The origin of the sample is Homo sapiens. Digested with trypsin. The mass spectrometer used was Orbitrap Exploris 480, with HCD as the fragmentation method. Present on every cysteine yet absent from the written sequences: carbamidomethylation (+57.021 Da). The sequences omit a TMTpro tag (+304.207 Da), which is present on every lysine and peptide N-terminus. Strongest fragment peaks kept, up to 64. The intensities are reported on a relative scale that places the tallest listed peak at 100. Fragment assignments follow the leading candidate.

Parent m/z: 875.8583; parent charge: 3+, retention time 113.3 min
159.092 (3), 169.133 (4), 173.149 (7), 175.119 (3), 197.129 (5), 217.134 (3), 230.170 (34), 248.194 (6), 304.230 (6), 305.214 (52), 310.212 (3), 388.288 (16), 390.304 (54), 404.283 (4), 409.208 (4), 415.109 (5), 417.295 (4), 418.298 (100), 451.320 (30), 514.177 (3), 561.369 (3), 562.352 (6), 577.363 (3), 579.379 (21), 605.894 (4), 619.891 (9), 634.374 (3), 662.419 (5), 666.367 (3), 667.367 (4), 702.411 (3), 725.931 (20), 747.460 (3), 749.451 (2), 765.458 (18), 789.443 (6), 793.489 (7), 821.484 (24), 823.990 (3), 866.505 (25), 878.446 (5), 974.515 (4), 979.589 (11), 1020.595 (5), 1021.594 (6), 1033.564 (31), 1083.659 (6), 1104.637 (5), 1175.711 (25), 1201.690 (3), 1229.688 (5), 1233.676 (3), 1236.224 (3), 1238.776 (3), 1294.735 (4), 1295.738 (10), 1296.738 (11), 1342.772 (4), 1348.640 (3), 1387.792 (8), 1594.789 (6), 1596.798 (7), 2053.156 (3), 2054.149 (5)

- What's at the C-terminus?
  It is lysine (K).

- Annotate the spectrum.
  159.092 immonium W; 169.133 int(PV-28); 197.129 int(PV); 305.214 cleaved tag; 310.212 int(PVI); 390.304 a1; 409.208 int(PDPV); 418.298 b1; 451.320 y1; 561.369 y2-18; 562.352 y2-17; 577.363 int(SGK); 579.379 y2; 619.891 b6^2; 662.419 b3; 702.411 int(GKPD); 725.931 b8^2; 749.451 b4; 765.458 y3; 821.484 int(PFSGK); 823.990 b10^2; 866.505 y4; 979.589 y5; 1104.637 y14^2; 1175.711 y7; 1238.776 b6; 1387.792 y9

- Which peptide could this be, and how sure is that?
  IPFSGKPDPVITWQK
ID confidence: near certain

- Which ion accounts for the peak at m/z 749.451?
  Assignment for m/z 749.451: b4, i.e. the first 4 residues (IPFS), charge 1+.